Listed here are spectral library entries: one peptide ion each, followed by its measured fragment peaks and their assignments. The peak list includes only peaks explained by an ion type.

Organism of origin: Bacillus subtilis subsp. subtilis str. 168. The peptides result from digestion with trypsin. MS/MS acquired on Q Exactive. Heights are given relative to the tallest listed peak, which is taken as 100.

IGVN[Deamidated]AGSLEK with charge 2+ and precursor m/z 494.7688
102.055	8	imm E
129.102	100	y1-H2O
130.087	22	y1-NH3
143.118	14	a2
147.113	29	y1
171.113	59	b2
244.093	10	internal N[Deamidated]AG
258.144	7	y2-H2O
276.155	11	y2
389.239	10	y3
533.294	16	y5
604.328	35	y6
719.357	89	y7
818.422	12	y8
875.445	54	y9
Match confidence: almost certain